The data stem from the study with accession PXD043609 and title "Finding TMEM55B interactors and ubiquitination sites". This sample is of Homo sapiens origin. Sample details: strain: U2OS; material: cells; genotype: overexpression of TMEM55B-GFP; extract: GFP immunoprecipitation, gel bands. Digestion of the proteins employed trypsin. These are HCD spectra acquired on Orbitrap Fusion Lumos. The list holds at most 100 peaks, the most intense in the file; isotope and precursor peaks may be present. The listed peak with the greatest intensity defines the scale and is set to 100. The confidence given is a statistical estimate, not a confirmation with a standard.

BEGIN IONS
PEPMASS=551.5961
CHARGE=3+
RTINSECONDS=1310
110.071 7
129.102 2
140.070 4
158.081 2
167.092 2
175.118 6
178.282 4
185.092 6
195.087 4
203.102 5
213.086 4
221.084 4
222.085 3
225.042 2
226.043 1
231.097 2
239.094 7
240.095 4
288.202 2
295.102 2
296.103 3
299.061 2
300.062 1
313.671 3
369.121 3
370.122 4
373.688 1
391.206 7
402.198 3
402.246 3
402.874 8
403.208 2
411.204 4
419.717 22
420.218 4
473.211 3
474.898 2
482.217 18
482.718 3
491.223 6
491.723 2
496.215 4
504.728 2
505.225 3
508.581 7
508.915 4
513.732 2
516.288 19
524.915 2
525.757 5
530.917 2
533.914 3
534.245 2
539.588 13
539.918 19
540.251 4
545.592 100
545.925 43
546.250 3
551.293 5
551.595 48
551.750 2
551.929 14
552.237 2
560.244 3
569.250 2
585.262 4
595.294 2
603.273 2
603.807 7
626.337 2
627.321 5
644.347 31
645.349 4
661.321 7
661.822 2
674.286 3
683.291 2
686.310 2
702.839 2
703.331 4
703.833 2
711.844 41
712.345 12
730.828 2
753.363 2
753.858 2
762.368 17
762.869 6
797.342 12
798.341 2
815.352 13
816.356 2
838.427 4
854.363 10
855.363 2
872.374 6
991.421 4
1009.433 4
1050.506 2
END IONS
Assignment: ETTDRPDGHQNNLR (99%)
Modifications: none; Calculated monoisotopic mass: 1651.7663 Da; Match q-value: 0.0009; Termini: one end was not made by the enzyme
Assignments: imm H (110.071); internal GH-CO (167.092); y1 (175.118); internal GH (195.087); a2 (203.102); b2-H2O (213.086); b2 (231.097); y2 (288.202); y6(2+) (391.206); y3 (402.246); y7-NH3(2+) (411.204); y7(2+) (419.717); y7(2+) iso1 (420.218); y12(3+) (474.898); b9-H2O(2+) (496.215); b9(2+) (505.225); y13(3+) (508.581); y13(3+) iso1 (508.915); y4 (516.288); y9(2+) (525.757); prec-H2O(3+) (545.592); prec-H2O(3+) iso1 (545.925); prec(3+) (551.595); prec(3+) iso1 (551.929); b10-H2O(2+) (560.244); b10(2+) (569.250); b5-H2O (585.262); y10-NH3(2+) (595.294); b5 (603.273); y10(2+) (603.807); y5-NH3 (627.321); y5 (644.347); y5 iso1 (645.349); y11(2+) (661.321); y11(2+) iso1 (661.822); b12-H2O(2+) (674.286); b12(2+) (683.291); y12-H2O(2+) (702.839); y12-NH3(2+) (703.331); y12-NH3(2+) iso1 (703.833); y12(2+) (711.844); y12(2+) iso1 (712.345); b13-H2O(2+) (730.828); y13-H2O(2+) (753.363); y13-NH3(2+) (753.858); y13(2+) (762.368); y13(2+) iso1 (762.869); b7-H2O (797.342); b7-H2O iso1 (798.341); b7 (815.352); b7 iso1 (816.356); y7 (838.427); b8-H2O (854.363); b8-H2O iso1 (855.363); b8 (872.374); b9-H2O (991.421); b9 (1009.433); y9 (1050.506)